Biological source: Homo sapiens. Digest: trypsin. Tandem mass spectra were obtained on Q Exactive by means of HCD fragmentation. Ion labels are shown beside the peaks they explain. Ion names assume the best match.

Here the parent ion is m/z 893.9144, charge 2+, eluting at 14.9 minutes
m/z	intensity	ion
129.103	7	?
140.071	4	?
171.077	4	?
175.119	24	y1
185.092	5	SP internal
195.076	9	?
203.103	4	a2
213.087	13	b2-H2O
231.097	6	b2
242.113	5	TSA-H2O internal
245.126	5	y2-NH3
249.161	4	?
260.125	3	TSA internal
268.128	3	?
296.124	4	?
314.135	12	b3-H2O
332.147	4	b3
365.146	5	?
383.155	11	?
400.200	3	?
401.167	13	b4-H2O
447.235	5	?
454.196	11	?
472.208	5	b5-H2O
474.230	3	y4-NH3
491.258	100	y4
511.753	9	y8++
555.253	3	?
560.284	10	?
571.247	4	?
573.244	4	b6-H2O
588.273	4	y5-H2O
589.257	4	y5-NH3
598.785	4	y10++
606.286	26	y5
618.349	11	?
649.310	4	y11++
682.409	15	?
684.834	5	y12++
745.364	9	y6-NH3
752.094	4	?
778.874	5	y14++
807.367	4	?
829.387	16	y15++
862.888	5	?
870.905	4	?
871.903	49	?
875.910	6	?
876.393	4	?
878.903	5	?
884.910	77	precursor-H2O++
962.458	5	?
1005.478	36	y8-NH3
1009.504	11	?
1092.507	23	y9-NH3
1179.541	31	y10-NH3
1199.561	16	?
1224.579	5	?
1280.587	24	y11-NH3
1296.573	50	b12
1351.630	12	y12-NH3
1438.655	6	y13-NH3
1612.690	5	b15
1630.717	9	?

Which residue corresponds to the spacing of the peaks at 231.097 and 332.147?
The separation is 101.050, consistent with threonine (T) at residue mass 101.048.

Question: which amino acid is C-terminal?
Arginine, written R.

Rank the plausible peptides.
{"ETTSATSSPYRDTQSR": 0.99}

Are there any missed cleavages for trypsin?
Uncut after R11; total 1.

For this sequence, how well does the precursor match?
The calculated m/z is 893.9137, so the error is +0.7 ppm.

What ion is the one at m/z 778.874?
The signal at m/z 778.874 corresponds to y14++, namely the last 14 residues (TSATSSPYRDTQSR), charge 2+.